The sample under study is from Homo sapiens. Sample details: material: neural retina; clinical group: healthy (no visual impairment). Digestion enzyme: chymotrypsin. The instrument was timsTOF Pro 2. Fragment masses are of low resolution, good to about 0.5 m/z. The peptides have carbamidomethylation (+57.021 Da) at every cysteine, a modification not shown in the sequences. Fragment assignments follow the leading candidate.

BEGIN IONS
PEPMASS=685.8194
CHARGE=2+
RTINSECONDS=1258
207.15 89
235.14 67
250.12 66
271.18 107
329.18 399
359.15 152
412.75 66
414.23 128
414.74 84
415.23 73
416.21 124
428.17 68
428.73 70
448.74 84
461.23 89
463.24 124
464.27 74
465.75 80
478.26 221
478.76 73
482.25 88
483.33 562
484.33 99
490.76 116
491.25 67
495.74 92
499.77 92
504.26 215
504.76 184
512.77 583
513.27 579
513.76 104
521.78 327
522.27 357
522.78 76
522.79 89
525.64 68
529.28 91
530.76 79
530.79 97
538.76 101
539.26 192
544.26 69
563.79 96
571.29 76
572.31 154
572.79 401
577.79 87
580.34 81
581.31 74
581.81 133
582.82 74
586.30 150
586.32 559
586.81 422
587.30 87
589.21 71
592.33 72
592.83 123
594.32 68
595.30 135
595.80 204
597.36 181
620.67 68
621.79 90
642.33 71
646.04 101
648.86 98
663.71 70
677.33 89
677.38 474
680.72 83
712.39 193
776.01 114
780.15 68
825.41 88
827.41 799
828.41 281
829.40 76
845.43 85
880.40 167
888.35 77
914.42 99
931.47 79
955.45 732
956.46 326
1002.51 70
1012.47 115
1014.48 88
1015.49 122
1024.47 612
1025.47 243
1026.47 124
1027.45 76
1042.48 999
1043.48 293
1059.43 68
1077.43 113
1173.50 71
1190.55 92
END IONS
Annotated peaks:
y2 +FY 329.18
y3 +S 416.21
y4 +Q 544.26
y7 +NDD 888.35
b3 +GGR 271.18
b5 +IV 483.33
b6 +N 597.36
b7 +D 712.39
b8 +D 827.41
b9 +Q 955.45
b10 +S 1042.48
b10++ 521.78
y5-NH3 642.33
b6-NH3 580.34
b10-H2O 1024.47
a10 1014.48
b5 M+1 484.33
b8 M+1 828.41
b9 M+1 956.46
b10 M+1 1043.48
Hits:
1. GGRIVNDDQSFY | high
Modifications: none | Calculated mass: 1369.6262 Da | Precursor error: -1.5 ppm | Explained intensity: 37% | Backbone bonds with an ion: 7 of 11 | Neutral mass: 1369.624 Da | Order not fixed by the main ion series: G1-R3, I4-V5, F11-Y12